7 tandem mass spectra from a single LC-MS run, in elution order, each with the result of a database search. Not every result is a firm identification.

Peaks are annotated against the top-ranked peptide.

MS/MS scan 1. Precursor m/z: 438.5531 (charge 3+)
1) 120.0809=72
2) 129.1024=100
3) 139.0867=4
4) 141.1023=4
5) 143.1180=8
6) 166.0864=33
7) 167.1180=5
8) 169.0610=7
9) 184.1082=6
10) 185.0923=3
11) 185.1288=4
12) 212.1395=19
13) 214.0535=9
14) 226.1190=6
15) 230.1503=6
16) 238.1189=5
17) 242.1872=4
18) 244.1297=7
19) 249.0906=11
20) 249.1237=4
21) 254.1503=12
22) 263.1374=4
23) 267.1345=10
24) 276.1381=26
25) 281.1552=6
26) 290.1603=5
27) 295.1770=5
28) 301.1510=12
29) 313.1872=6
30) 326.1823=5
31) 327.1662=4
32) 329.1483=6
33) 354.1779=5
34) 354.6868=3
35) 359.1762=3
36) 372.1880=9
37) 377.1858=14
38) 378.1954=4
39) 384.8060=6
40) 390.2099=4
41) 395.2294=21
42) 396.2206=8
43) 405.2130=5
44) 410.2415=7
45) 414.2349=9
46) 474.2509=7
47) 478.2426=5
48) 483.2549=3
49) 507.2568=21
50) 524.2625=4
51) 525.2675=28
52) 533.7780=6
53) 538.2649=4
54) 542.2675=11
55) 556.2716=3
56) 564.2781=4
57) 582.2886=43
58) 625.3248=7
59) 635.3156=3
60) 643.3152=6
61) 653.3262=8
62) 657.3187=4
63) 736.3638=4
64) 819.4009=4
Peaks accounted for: none
Likeliest peptide: unassigned
Observed mass: 1312.637 Da

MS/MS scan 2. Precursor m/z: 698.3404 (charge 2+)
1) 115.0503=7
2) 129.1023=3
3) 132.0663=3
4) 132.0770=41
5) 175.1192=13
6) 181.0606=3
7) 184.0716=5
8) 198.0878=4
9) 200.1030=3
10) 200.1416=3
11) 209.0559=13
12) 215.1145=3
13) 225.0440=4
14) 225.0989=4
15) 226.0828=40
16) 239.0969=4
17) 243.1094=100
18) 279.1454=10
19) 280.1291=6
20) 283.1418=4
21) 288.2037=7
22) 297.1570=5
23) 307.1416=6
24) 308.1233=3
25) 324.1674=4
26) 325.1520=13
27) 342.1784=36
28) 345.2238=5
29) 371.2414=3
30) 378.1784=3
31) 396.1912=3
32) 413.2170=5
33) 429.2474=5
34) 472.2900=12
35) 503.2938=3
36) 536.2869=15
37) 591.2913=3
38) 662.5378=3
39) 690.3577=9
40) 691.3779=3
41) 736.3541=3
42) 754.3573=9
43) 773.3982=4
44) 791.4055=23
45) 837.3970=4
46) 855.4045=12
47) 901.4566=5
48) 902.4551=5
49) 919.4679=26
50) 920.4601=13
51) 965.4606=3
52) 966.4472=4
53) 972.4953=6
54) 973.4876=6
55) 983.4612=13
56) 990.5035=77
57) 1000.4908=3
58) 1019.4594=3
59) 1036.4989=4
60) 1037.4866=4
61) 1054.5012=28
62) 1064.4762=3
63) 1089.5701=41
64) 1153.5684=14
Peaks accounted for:
mz,ion
175.1192,y1 +R
288.2037,y2 +L
536.2869,y4 +TM(ox)
754.3573,y5 +W(diox)
855.4045,y6 +T
983.4612,y7 +Q
1054.5012,y8 +A
1153.5684,y9 +V
243.1094,b2 +NQ
342.1784,b3 +V
413.2170,b4 +A
371.2414,y3-CH4SO
472.2900,y4-CH4SO
690.3577,y5-CH4SO
791.4055,y6-CH4SO
837.3970,y6-H2O
919.4679,y7-CH4SO
965.4606,y7-H2O
990.5035,y8-CH4SO
1036.4989,y8-H2O
1089.5701,y9-CH4SO
225.0989,b2-H2O
226.0828,b2-NH3
324.1674,b3-H2O
325.1520,b3-NH3
396.1912,b4-NH3
215.1145,a2
200.1030,int(AQ)
Likeliest peptide: NQVAQTW(diox)TM(ox)LR, 0.90
Formula: C58H94N18O20S | From protein: GATOR2 complex protein WDR24 (WDR24, Q96S15) | Taxon: Homo sapiens | Observed mass: 1394.666 Da

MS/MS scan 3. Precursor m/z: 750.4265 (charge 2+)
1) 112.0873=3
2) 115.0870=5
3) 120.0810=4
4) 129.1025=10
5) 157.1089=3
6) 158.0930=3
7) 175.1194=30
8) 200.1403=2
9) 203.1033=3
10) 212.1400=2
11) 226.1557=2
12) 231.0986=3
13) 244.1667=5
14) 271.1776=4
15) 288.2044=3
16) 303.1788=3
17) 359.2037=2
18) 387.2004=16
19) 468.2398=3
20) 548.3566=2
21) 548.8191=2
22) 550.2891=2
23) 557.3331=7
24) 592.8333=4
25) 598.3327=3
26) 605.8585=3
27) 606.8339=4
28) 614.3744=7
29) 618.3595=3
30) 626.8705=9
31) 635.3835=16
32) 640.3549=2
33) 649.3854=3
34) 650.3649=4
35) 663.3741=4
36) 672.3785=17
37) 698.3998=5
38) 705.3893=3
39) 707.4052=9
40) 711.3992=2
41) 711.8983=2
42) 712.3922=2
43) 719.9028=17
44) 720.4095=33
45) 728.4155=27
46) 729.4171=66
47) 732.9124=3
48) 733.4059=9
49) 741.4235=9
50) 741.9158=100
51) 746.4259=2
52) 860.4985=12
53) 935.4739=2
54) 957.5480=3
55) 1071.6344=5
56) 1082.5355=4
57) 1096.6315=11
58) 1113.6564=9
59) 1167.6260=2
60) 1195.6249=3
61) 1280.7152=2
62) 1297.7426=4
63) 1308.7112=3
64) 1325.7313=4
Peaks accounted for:
mz,ion
175.1194,y1 +R
288.2044,y2 +I
548.3566,y4 +FI
860.4985,y7 +PNT
1113.6564,y9 +PR
557.3331,y9++
635.3835,y10++ +R
231.0986,b2 +TE
387.2004,b3 +R
640.3549,b5 +PR
550.2891,b9++
606.8339,b10++ +I
1325.7313,b11 +I
663.3741,b11++
157.1089,y1-H2O
158.0930,y1-NH3
271.1776,y2-NH3
746.4259,y6-NH3
1096.6315,y9-NH3
548.8191,y9-NH3++
626.8705,y10-NH3++
935.4739,b8-NH3
468.2398,b8-NH3++
1082.5355,b9-NH3
1195.6249,b10-NH3
1308.7112,b11-NH3
203.1033,a2
359.2037,a3
1297.7426,a11
741.4235,prec-H2O++
741.9158,prec-NH3++
112.0873,imm. R-NH3
120.0810,imm. F
Likeliest peptide: TERPRPNTFIIR, 0.99
Formula: C66H110N22O18 | From protein: RAC-alpha serine/threonine-protein kinase (AKT1, P31749) | Taxon: Homo sapiens | Observed mass: 1498.838 Da

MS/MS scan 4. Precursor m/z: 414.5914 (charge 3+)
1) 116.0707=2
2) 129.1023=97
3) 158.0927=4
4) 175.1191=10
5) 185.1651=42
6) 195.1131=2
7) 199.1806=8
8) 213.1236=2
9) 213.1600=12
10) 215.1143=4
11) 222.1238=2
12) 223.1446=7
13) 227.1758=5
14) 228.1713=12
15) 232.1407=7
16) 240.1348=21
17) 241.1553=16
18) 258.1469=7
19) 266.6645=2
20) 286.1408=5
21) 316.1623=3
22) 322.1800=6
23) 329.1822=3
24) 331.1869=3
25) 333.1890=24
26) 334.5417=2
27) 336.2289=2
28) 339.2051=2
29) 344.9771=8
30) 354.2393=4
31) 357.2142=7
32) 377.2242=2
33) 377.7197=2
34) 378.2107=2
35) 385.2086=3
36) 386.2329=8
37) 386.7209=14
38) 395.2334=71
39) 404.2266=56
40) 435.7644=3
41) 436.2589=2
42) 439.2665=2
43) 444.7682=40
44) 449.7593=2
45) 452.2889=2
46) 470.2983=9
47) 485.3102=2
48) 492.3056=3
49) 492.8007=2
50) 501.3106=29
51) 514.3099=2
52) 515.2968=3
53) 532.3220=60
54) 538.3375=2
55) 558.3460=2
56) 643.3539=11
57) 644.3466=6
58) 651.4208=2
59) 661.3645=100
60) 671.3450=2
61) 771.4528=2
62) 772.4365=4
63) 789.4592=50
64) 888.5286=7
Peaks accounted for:
mz,ion
175.1191,y1 +R
232.1407,y2 +G
333.1890,y3 +T
404.2266,y4 +A
532.3220,y5 +K
266.6645,y5++
661.3645,y6 +E
331.1869,y6++
789.4592,y7 +K
395.2334,y7++
888.5286,y8 +V
444.7682,y8++
501.3106,y9++ +L
334.5417,y9+++
241.1553,b2 +(fo)-VI
354.2393,b3 +L
158.0927,y1-NH3
215.1143,y2-NH3
316.1623,y3-NH3
514.3099,y5-H2O
515.2968,y5-NH3
643.3539,y6-H2O
322.1800,y6-H2O++
771.4528,y7-H2O
772.4365,y7-NH3
386.7209,y7-NH3++
435.7644,y8-H2O++
436.2589,y8-NH3++
492.3056,y9-H2O++
492.8007,y9-NH3++
223.1446,b2-H2O
336.2289,b3-H2O
213.1600,a2
199.1806,int(IL-CO)
227.1758,int(IL)
228.1713,int(VK)
240.1348,int(KE-H2O)
258.1469,int(KE)
329.1822,int(EKA)
339.2051,int(VKE-H2O)
357.2142,int(VKE)
470.2983,int(LVKE)
485.3102,int(VKEK)
Likeliest peptide: (fo)-VILVKEKATGR, 0.85
Formula: C55H100N16O16 | From protein: RAC-alpha serine/threonine-protein kinase (AKT1, P31749) | Taxon: Homo sapiens | Observed mass: 1240.752 Da

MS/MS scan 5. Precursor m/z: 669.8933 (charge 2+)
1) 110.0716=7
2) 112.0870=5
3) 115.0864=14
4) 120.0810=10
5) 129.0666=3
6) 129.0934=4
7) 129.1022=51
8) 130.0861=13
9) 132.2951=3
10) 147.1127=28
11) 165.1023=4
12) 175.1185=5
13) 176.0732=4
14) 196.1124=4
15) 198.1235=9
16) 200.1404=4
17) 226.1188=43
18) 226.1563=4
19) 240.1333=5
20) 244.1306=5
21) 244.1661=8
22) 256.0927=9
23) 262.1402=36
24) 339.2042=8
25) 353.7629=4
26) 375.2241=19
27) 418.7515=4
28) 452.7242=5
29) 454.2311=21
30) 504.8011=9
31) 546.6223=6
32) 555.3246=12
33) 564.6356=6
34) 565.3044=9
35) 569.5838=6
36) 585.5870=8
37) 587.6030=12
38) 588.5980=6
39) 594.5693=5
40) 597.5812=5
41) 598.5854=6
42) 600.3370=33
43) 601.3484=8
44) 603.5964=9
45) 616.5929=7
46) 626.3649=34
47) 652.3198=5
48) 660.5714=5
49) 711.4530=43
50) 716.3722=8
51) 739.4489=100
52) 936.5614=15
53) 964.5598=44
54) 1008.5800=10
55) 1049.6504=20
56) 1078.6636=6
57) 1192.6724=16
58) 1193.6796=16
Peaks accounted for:
mz,ion
147.1127,y1 +K
262.1402,y2 +D
375.2241,y3 +I
600.3370,y5 +PQ
555.3246,b4
626.3649,b5 +A
739.4489,b6 +I
418.7515,b7++ +P
964.5598,b8 +Q
1192.6724,b10 +ID
130.0861,y1-NH3
244.1306,y2-H2O
1008.5800,y9-H2O
129.1022,a1
711.4530,a6
936.5614,a8
198.1235,int(PQ-CO)
226.1188,int(PQ)
339.2042,int(IPQ)
454.2311,int(PQID)
112.0870,imm. R-NH3
1193.6796,b10 13C
Likeliest peptide: K(fo)RIEAIPQIDK, 0.85
Formula: C59H103N17O18 | From protein: Glutathione S-transferase class-mu 26 kDa isozyme (P08515) | Taxon: Schistosoma japonicum | Observed mass: 1337.772 Da

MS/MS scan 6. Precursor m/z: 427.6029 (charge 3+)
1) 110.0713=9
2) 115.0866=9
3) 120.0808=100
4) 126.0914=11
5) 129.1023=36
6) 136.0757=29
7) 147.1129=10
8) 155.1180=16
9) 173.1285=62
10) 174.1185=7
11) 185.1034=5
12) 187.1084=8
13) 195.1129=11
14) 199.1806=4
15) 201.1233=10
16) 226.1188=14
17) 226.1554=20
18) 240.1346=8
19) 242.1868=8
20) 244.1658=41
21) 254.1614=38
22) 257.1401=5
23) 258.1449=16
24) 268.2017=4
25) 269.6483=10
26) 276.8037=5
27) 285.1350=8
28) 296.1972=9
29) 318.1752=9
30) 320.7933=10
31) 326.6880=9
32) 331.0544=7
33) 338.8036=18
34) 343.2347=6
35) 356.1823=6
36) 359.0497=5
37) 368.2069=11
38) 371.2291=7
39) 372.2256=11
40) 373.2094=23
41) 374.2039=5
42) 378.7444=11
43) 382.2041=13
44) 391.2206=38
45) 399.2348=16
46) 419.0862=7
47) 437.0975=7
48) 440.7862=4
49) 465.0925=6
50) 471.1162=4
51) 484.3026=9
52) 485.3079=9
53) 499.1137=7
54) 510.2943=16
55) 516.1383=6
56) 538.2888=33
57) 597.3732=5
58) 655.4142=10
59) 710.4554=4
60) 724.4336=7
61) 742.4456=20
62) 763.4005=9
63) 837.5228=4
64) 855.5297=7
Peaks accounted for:
mz,ion
147.1129,y1 +K
244.1658,y2 +P
597.3732,y5 +KKD(-h2o)
710.4554,y6 +L
440.7862,y8++ +GL
484.3026,y9++ +S
201.1233,b2 +SL
129.1023,y1-H2O
226.1554,y2-H2O
296.1972,b3-H2O
173.1285,a2
Likeliest peptide: SLLSGLLKKD(-h2o)PK, 0.65
Observed mass: 1279.787 Da

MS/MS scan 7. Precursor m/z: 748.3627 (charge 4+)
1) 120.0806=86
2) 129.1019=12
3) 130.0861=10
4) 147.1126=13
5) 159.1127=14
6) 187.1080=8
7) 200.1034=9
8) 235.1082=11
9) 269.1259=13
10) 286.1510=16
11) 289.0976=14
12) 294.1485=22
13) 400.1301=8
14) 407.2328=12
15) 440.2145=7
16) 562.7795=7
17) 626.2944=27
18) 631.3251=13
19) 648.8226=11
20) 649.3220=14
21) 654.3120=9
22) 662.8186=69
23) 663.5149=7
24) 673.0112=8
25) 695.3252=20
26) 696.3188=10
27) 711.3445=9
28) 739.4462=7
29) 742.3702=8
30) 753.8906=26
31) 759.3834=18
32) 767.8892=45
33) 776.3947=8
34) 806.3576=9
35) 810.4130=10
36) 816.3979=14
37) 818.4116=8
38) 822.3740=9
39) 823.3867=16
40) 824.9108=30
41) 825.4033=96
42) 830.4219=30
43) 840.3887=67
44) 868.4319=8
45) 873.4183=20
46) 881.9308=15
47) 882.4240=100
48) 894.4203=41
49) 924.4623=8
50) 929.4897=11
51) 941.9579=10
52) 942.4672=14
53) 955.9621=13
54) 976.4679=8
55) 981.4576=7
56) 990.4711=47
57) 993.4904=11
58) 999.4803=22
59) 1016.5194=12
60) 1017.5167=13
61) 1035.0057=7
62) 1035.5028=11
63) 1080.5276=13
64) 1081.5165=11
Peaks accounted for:
mz,ion
147.1126,y1 +K
294.1485,y2 +M(ox)
407.2328,y3 +L
695.3252,y5 +C(cam)Q
823.3867,y6 +Q
894.4203,y7 +A
993.4904,y8 +V
1080.5276,y9 +S
286.1510,b2 +ER
626.2944,b5 +PQD
840.3887,b7 +VD
562.7795,b9++ +QR
662.8186,b11++ +EA
711.3445,b12++ +P
767.8892,b13++ +L
825.4033,b14++ +N(deam)
882.4240,b15++ +N
955.9621,b16++ +F
999.4803,b17++ +S
129.1019,y1-H2O
130.0861,y1-NH3
631.3251,y5-CH4SO
806.3576,y6-NH3
830.4219,y7-CH4SO
929.4897,y8-CH4SO
976.4679,y8-NH3
1016.5194,y9-CH4SO
269.1259,b2-NH3
822.3740,b7-H2O
654.3120,b11-NH3++
759.3834,b13-NH3++
816.3979,b14-H2O++
873.4183,b15-H2O++
990.4711,b17-H2O++
159.1127,int(SV-CO)
187.1080,int(SV)
200.1034,int(AQ)
235.1082,int(FS)
289.0976,int(QC(cam))
440.2145,int(PQDV)
120.0806,imm. F
1017.5167,y9-CH4SO 13C
Likeliest peptide: ERPQDVDQREAPLN(deam)NFSVAQC(cam)QLM(ox)K, 0.55; else ERPQDVDQREAPLNN(deam)FSVAQC(cam)QLM(ox)K, 0.45
Localization is not certain.
From protein: RAC-alpha serine/threonine-protein kinase (AKT1, P31749) | Taxon: Homo sapiens | Observed mass: 2989.422 Da

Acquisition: organism=Homo sapiens. The study asks whether arginine methylation directly regulates AKT kinase activity and identifies PRMT5-mediated symmetric dimethylation of AKT1 at R391. For mass spectrometry, HA-AKT1 was expressed in HEK293T cells, immunoprecipitated, gel-purified and digested to map the methylation site. Sample details: strain: HEK293T; material: cells; genotype: HA-AKT1 overexpression; time: 48 h post transfection; extract: HA immunoprecipitation, AKT1 gel band. Protease used: trypsin. Peptides were fragmented with HCD and the spectra were recorded on Orbitrap Fusion Lumos.